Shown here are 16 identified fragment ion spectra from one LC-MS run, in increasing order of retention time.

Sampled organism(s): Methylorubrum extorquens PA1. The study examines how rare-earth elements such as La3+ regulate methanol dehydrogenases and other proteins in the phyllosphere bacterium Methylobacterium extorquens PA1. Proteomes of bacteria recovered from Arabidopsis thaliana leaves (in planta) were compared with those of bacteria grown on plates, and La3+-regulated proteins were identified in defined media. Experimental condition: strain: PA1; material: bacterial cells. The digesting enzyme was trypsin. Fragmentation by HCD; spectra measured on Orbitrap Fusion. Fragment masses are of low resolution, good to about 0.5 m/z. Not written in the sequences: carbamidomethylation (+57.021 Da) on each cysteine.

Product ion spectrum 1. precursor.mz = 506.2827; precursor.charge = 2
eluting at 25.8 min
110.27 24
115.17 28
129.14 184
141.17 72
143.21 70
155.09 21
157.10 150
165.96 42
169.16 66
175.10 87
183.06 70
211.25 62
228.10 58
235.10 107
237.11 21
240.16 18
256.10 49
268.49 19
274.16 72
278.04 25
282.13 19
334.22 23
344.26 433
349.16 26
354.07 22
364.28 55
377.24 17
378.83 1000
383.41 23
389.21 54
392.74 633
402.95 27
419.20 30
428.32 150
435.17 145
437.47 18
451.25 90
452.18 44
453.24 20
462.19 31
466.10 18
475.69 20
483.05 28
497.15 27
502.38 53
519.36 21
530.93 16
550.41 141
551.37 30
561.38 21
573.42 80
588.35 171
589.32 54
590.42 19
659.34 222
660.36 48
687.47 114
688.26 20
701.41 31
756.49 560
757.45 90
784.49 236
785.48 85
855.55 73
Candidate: AALPAGQEVR
Match probability: 0.99
Competing matches: -
Precursor mass error: -0.0 ppm
Residues whose order the peaks leave open: G6-E8
Ion assignments:
* 175.10 = y1
* 274.16 = y2
* 588.35 = y5
* 659.34 = y6
* 756.49 = y7
* 378.83 = y7 2+
* 435.17 = y8 2+
* 143.21 = b2
* 157.10 = y1-H2O
* 115.17 = a2
* 228.10 = a3
* 589.32 = y5 isotope
* 660.36 = y6 isotope
* 757.45 = y7 isotope

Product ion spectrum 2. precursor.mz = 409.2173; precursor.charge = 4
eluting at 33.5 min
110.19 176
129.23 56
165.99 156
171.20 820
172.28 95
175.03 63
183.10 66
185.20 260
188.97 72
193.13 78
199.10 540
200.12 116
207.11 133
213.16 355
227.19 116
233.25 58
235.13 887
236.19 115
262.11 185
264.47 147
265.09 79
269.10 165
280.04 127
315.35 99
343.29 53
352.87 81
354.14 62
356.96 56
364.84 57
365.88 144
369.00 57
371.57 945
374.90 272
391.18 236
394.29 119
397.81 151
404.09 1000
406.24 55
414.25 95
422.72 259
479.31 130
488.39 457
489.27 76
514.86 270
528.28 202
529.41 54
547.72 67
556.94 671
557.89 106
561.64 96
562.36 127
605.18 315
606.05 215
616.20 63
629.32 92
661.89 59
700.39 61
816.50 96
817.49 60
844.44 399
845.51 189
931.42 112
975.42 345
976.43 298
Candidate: VVLLPHMGSATHESR
Match probability: 0.99
Competing matches: -
Precursor mass error: -0.3 ppm
Residues whose order the peaks leave open: none
Ion assignments:
* 175.03 = y1
* 262.11 = y2
* 391.18 = y3
* 528.28 = y4
* 629.32 = y5
* 315.35 = y5 2+
* 700.39 = y6
* 394.29 = y7 2+
* 844.44 = y8
* 422.72 = y8 2+
* 975.42 = y9
* 488.39 = y9 2+
* 556.94 = y10 2+
* 371.57 = y10 3+
* 605.18 = y11 2+
* 661.89 = y12 2+
* 199.10 = b2
* 213.16 = b4 2+
* 547.72 = y10-H2O 2+
* 171.20 = a2
* 479.31 = y9-H2O 2+ or y13 3+
* 110.19 = immonium H
* 529.41 = y4 isotope
* 845.51 = y8 isotope

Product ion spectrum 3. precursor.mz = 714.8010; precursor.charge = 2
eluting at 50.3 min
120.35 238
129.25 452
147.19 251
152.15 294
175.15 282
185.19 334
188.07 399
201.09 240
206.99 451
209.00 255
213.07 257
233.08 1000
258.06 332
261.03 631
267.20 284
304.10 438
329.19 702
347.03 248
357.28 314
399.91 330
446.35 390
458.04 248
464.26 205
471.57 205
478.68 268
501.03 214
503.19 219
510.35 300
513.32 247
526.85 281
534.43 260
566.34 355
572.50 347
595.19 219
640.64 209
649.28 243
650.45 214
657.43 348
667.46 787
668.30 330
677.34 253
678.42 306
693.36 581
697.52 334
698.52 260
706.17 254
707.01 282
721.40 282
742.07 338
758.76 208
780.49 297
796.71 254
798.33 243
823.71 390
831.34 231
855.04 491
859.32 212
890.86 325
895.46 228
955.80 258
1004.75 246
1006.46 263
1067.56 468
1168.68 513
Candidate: METGDDLTFDER
Match probability: 0.99
Competing matches: -
Precursor mass error: -0.0 ppm
Residues whose order the peaks leave open: M1-E2, G4-D5, F9-D10
Ion assignments:
* 175.15 = y1
* 304.10 = y2
* 566.34 = y4
* 667.46 = y5
* 780.49 = y6
* 895.46 = y7
* 1067.56 = y9
* 1168.68 = y10
* 261.03 = b2
* 649.28 = b6
* 233.08 = a2
* 534.43 = b5 or y9 2+
* 706.17 = precursor-H2O 2+
* 120.35 = immonium F
* 668.30 = y5 isotope

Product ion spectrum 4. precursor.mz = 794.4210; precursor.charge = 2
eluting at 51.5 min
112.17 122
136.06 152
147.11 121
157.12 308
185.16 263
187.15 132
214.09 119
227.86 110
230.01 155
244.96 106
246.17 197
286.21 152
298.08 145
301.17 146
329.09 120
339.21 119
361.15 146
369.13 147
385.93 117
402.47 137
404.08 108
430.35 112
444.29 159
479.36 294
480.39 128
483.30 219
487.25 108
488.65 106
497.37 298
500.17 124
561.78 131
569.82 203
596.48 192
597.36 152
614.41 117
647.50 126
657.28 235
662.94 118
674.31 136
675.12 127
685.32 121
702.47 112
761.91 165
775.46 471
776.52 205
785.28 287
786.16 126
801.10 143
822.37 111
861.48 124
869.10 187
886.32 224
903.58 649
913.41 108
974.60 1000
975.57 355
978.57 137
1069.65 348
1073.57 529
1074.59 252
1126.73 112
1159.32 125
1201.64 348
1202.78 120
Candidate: LATTGAVAQTALEDAR
Match probability: 0.99
Competing matches: -
Precursor mass error: +0.7 ppm
Residues whose order the peaks leave open: L1-A2, A11-E13, A15-R16
Ion assignments:
* 246.17 = y2
* 361.15 = y3
* 674.31 = y6
* 775.46 = y7
* 903.58 = y8
* 974.60 = y9
* 1073.57 = y10
* 1201.64 = y12
* 702.47 = y14 2+
* 185.16 = b2
* 286.21 = b3
* 444.29 = b5
* 614.41 = b7
* 685.32 = b8
* 497.37 = b6-H2O
* 157.12 = a2
* 487.25 = a6
* 776.52 = y7 isotope
* 975.57 = y9 isotope
* 1074.59 = y10 isotope
* 1202.78 = y12 isotope

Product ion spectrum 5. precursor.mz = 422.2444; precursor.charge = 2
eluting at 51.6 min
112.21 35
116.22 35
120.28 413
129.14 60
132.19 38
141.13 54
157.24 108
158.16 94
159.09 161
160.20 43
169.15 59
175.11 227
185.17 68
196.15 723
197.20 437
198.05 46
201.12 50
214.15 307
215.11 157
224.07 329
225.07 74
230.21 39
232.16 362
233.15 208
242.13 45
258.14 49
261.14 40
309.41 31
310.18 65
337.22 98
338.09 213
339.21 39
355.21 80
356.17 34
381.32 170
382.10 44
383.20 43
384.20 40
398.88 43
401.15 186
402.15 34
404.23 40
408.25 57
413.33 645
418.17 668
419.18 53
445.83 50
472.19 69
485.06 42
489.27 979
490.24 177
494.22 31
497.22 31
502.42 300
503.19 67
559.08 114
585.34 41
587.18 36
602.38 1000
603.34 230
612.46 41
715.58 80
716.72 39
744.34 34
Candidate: QLLAWGR
Match probability: 0.99
Competing matches: -
Precursor mass error: -2.4 ppm
Residues whose order the peaks leave open: none
Ion assignments:
* 175.11 = y1
* 232.16 = y2
* 418.17 = y3
* 489.27 = y4
* 602.38 = y5
* 715.58 = y6
* 242.13 = b2
* 355.21 = b3
* 612.46 = b5
* 401.15 = y3-NH3
* 472.19 = y4-NH3
* 585.34 = y5-NH3
* 224.07 = b2-H2O
* 337.22 = b3-H2O
* 338.09 = b3-NH3
* 408.25 = b4-H2O
* 214.15 = a2 or y2-H2O
* 413.33 = precursor-H2O 2+
* 159.09 = immonium W
* 402.15 = y3-NH3 isotope
* 419.18 = y3 isotope
* 490.24 = y4 isotope
* 603.34 = y5 isotope
* 716.72 = y6 isotope

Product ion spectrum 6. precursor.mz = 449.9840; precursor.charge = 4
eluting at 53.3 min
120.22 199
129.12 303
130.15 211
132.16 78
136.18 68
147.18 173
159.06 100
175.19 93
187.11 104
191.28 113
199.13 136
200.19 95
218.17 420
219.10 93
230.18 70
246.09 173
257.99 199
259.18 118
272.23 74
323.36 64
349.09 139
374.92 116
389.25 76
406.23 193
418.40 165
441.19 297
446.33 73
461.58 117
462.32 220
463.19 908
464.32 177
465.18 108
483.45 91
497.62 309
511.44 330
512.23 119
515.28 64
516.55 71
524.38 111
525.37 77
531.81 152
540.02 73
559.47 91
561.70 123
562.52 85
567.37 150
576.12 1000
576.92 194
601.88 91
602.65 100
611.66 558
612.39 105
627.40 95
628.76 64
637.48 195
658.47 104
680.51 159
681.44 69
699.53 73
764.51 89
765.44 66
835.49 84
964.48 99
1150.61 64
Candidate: AWEHIREVEALGGMAK
Match probability: 0.99
Competing matches: -
Precursor mass error: +1.6 ppm
Residues whose order the peaks leave open: A1-W2, E3-H4, I5-V8
Ion assignments:
* 147.18 = y1
* 218.17 = y2
* 349.09 = y3
* 175.19 = y3 2+
* 406.23 = y4
* 463.19 = y5
* 257.99 = b2
* 524.38 = b4
* 511.44 = b8 2+
* 1150.61 = b9
* 611.66 = b10 2+
* 129.12 = y1-H2O
* 446.33 = y5-NH3
* 230.18 = a2
* 637.48 = y12 2+ or b5
* 159.06 = immonium W
* 464.32 = y5 isotope

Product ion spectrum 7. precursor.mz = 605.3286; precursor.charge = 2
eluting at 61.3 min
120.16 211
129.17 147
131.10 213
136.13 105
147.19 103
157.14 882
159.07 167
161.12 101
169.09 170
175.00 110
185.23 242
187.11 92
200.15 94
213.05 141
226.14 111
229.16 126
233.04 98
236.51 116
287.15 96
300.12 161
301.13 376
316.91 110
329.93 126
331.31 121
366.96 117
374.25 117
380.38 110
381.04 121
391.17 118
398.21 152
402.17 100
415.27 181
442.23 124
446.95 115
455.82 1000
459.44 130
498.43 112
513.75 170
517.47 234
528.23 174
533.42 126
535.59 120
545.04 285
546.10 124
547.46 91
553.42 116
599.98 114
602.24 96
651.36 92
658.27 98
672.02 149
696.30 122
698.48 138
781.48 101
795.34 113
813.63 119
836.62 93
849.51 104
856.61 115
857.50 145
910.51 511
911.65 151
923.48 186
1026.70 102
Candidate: ALDPDGLLNPGK
Match probability: 0.99
Competing matches: -
Precursor mass error: +2.1 ppm
Residues whose order the peaks leave open: A1-L2, G6-L7, P10-G11
Ion assignments:
* 147.19 = y1
* 301.13 = y3
* 415.27 = y4
* 528.23 = y5
* 698.48 = y7
* 813.63 = y8
* 910.51 = y9
* 455.82 = y9 2+
* 185.23 = b2
* 300.12 = b3
* 795.34 = b8
* 129.17 = y1-H2O
* 187.11 = y2-NH3
* 157.14 = a2
* 398.21 = y4-NH3 or y8-H2O 2+
* 911.65 = y9 isotope

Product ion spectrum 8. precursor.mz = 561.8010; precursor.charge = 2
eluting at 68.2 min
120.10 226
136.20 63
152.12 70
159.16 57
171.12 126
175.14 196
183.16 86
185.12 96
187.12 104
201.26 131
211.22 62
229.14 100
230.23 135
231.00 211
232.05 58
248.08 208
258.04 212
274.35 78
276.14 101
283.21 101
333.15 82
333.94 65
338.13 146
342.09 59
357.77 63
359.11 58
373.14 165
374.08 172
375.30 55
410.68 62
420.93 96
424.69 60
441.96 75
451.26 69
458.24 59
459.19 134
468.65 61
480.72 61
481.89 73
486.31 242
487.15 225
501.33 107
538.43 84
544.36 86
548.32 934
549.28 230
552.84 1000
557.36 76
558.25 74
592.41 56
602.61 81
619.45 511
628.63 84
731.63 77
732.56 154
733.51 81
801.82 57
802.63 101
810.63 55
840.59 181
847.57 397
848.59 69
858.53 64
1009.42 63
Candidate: QFDLAPLYR
Match probability: 0.99
Competing matches: -
Precursor mass error: +0.4 ppm
Residues whose order the peaks leave open: Q1-F2
Ion assignments:
* 175.14 = y1
* 338.13 = y2
* 451.26 = y3
* 548.32 = y4
* 619.45 = y5
* 732.56 = y6
* 847.57 = y7
* 276.14 = b2
* 258.04 = b2-H2O
* 373.14 = b3-H2O
* 374.08 = b3-NH3
* 486.31 = b4-H2O
* 557.36 = b5-H2O
* 248.08 = a2
* 552.84 = precursor-H2O 2+
* 120.10 = immonium F
* 136.20 = immonium Y
* 549.28 = y4 isotope
* 733.51 = y6 isotope
* 848.59 = y7 isotope

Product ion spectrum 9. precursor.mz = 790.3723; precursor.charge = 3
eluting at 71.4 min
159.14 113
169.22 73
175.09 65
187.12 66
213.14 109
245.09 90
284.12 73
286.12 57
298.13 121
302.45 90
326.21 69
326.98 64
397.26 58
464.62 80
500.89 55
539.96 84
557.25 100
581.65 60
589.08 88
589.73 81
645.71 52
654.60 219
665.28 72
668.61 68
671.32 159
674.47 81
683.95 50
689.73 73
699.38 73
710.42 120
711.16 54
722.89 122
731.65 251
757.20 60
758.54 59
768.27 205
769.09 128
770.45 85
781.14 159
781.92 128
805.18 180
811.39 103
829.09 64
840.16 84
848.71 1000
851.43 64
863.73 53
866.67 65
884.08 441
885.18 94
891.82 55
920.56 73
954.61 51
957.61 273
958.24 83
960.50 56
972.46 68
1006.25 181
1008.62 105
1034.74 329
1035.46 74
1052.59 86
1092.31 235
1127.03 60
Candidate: VSDGPFASFNGTVEEIDDARSR
Match probability: 0.99
Competing matches: -
Precursor mass error: +0.8 ppm
Residues whose order the peaks leave open: V1-S2, N10-S21
Ion assignments:
* 175.09 = y1
* 731.65 = y13 2+
* 805.18 = y14 2+
* 848.71 = y15 2+
* 884.08 = y16 2+
* 589.73 = y16 3+
* 957.61 = y17 2+
* 1006.25 = y18 2+
* 671.32 = y18 3+
* 1034.74 = y19 2+
* 1092.31 = y20 2+
* 187.12 = b2
* 169.22 = b2-H2O
* 284.12 = b3-H2O
* 159.14 = a2
* 245.09 = y2-NH3 or y4 2+
* 674.47 = y12 2+ or b7

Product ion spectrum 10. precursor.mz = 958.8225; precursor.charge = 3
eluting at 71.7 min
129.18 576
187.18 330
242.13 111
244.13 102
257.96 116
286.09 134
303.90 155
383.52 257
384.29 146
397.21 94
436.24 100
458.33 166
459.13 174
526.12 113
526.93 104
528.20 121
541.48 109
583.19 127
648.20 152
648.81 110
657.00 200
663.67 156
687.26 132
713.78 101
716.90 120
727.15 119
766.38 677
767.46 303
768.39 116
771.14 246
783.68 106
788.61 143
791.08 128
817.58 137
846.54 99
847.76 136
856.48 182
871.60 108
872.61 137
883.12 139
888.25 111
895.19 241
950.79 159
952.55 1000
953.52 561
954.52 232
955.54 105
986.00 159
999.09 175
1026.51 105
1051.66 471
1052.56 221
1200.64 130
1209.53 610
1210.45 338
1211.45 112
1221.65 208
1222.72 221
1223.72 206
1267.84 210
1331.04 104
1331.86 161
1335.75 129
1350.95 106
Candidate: TIKDPDSNIEQAIDLGLVGEPEHVER
Match probability: 0.99
Competing matches: -
Precursor mass error: +1.7 ppm
Residues whose order the peaks leave open: T1-I2, K3-D4, P5-N8, I9-Q11, G16-L17, G19-E20, P21-E25
Ion assignments:
* 766.38 = y6
* 952.55 = y8
* 1051.66 = y9
* 1221.65 = y11
* 817.58 = y15 2+
* 1209.53 = y22 2+
* 1331.04 = y24 2+
* 458.33 = b4
* 871.60 = b8
* 436.24 = b8 2+
* 657.00 = b12 2+
* 713.78 = b13 2+
* 771.14 = b14 2+
* 1350.95 = b25 2+
* 187.18 = a2
* 767.46 = y6 isotope
* 953.52 = y8 isotope
* 1052.56 = y9 isotope

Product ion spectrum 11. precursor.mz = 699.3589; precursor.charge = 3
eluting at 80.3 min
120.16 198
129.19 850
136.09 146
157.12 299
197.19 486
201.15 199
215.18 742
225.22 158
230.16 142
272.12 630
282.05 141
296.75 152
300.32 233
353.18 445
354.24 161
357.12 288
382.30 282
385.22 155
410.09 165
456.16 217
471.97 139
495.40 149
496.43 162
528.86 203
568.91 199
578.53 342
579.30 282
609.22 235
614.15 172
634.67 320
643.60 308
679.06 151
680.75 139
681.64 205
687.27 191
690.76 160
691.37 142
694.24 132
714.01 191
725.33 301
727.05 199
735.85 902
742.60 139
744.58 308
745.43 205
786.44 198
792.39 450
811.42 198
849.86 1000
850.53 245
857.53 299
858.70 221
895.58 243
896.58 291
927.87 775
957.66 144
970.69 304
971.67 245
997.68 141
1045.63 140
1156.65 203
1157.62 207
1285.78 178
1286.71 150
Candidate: ELGVDIALECTGIFTSKDK
Match probability: 0.99
Competing matches: -
Precursor mass error: +2.0 ppm
Residues whose order the peaks leave open: E1-L2, A7-L8, C10-T11, G12-I13, T15-K19
Ion assignments:
* 578.53 = y5
* 725.33 = y6
* 895.58 = y8
* 1156.65 = y10
* 1285.78 = y11
* 643.60 = y11 2+
* 735.85 = y13 2+
* 792.39 = y14 2+
* 849.86 = y15 2+
* 927.87 = y17 2+
* 300.32 = b3
* 811.42 = b8
* 129.19 = y1-H2O
* 225.22 = b2-H2O
* 215.18 = a2
* 272.12 = a3
* 120.16 = immonium F
* 1286.71 = y11 isotope

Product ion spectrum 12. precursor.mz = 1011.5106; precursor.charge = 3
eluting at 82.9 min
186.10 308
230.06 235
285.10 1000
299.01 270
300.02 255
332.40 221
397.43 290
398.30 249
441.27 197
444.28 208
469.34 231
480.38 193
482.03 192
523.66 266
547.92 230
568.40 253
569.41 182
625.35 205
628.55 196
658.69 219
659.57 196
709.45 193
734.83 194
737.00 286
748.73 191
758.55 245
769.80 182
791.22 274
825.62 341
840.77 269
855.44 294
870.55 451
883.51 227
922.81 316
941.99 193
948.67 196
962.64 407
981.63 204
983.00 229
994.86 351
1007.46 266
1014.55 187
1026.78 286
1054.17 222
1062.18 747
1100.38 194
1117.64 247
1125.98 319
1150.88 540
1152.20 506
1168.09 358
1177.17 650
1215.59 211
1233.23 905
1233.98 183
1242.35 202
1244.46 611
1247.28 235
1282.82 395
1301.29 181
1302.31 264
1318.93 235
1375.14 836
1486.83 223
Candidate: NAVIAVLTQAQGNTAPTSGRSDDFLGSWR
Match probability: 0.90
Competing matches: -
Precursor mass error: -0.4 ppm
Residues whose order the peaks leave open: N1-A2, I4-A5, L7-T8, G12-A15, P16-R29
Ion assignments:
* 791.22 = y14 2+
* 962.64 = y18 2+
* 1026.78 = y19 2+
* 1062.18 = y20 2+
* 1125.98 = y21 2+
* 1233.23 = y23 2+
* 1282.82 = y24 2+
* 1375.14 = y26 2+
* 186.10 = b2
* 285.10 = b3
* 469.34 = b5
* 568.40 = b6
* 981.63 = b10

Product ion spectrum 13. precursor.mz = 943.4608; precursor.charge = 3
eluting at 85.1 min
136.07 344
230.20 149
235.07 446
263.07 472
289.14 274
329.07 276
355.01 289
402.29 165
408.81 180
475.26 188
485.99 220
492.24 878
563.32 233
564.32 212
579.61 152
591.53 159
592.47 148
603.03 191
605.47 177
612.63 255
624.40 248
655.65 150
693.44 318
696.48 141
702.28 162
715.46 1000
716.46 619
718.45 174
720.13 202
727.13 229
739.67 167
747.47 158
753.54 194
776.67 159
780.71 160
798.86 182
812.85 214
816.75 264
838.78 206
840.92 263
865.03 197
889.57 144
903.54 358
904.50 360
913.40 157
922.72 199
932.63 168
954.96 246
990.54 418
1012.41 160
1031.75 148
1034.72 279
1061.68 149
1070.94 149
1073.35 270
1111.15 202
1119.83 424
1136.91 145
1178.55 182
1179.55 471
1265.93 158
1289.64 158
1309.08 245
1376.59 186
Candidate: YVNDVPWAHLDIAGVGMSSTPSEINR
Match probability: 0.99
Competing matches: -
Precursor mass error: +0.2 ppm
Residues whose order the peaks leave open: Y1-V2, N3-D4, W7-G14, G16-M17, P21-E23, N25-R26
Ion assignments:
* 289.14 = y2
* 402.29 = y3
* 715.46 = y6
* 408.81 = y7 2+
* 903.54 = y8
* 990.54 = y9
* 1178.55 = y11
* 1070.94 = y20 2+
* 1119.83 = y21 2+
* 263.07 = b2
* 492.24 = b4
* 776.67 = b14 2+
* 865.03 = y17-H2O 2+
* 475.26 = b4-NH3
* 235.07 = a2
* 563.32 = a5
* 136.07 = immonium Y

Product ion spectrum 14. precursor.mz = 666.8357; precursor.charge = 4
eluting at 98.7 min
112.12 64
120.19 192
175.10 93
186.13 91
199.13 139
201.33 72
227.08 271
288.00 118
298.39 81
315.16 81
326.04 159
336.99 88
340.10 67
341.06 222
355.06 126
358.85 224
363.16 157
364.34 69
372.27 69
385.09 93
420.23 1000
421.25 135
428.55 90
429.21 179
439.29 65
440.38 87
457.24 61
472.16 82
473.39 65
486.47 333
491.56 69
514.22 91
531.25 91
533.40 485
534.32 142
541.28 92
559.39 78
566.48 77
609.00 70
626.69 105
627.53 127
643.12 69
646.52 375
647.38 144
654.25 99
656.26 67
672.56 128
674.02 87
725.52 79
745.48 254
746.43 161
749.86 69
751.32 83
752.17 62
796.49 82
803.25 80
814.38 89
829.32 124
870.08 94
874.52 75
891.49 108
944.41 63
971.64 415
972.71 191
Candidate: TGEATVLAAEGQFTDAMPEVLIGSTR
Match probability: 0.99
Competing matches: -
Precursor mass error: +0.9 ppm
Residues whose order the peaks leave open: T1-E3, A4-V6, E10-M17, S24-T25
Ion assignments:
* 175.10 = y1
* 363.16 = y3
* 420.23 = y4
* 533.40 = y5
* 646.52 = y6
* 745.48 = y7
* 874.52 = y8
* 971.64 = y9
* 486.47 = y9 2+
* 288.00 = b3
* 559.39 = b6
* 672.56 = b7
* 814.38 = b9
* 541.28 = b6-H2O
* 725.52 = b8-H2O
* 796.49 = b9-H2O
* 531.25 = a6
* 120.19 = immonium F
* 421.25 = y4 isotope
* 534.32 = y5 isotope
* 647.38 = y6 isotope
* 972.71 = y9 isotope

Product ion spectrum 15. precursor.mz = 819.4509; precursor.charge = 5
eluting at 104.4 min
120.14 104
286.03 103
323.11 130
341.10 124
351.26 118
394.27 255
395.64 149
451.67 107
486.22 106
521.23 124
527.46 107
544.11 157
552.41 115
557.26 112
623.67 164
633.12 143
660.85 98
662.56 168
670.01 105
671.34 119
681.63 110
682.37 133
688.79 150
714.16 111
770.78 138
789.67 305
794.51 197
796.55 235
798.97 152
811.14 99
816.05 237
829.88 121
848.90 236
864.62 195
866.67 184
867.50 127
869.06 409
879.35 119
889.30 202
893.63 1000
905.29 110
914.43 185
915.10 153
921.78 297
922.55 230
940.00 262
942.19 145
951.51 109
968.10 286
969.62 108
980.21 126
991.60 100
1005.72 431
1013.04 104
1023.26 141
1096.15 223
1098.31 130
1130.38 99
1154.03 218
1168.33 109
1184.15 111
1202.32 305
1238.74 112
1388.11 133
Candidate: AGPNAIVALNHVSFLDAPLALSLLDKEPVFAIDHGIAQR
Match probability: 0.90
Competing matches: -
Precursor mass error: +0.5 ppm
Residues whose order the peaks leave open: A1-N10, V12-A17, A20-L23, D25-E27, P28-I32, H34-R39
Ion assignments:
* 681.63 = y6
* 796.55 = y7
* 662.56 = y12 2+
* 848.90 = y15 2+
* 905.29 = y16 2+
* 1154.03 = y21 2+
* 1202.32 = y22 2+
* 1013.04 = y28 3+
* 921.78 = b10
* 951.51 = b19 2+
* 527.46 = y5-NH3
* 394.27 = b5-NH3
* 789.67 = b9-H2O
* 942.19 = b19-H2O 2+
* 893.63 = a10
* 816.05 = precursor-H2O 5+
* 120.14 = immonium F

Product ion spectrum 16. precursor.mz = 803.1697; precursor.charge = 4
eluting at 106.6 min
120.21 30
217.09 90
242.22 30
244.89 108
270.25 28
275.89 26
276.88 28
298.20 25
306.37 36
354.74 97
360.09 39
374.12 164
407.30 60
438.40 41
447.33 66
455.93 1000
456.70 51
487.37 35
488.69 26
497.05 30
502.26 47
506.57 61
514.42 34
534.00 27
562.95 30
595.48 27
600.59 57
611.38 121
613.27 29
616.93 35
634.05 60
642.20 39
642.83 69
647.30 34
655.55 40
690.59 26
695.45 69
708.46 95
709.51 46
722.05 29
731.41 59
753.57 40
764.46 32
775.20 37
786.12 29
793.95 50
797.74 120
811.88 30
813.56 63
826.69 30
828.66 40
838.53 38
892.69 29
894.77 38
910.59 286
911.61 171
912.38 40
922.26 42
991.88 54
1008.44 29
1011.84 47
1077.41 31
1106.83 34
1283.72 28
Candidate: AAVMEVFASDVAALRAEGLDALVDSPPPREL
Match probability: 0.90
Competing matches: -
Precursor mass error: +1.8 ppm
Residues whose order the peaks leave open: A1-V3, M4-E5, V6-A8, S9-V23, D24-S25, P28-L31
Ion assignments:
* 514.42 = y4
* 611.38 = y5
* 708.46 = y6
* 354.74 = y6 2+
* 910.59 = y8
* 455.93 = y8 2+
* 797.74 = y23 3+
* 242.22 = b3
* 502.26 = b5
* 120.21 = immonium F
* 709.51 = y6 isotope
* 911.61 = y8 isotope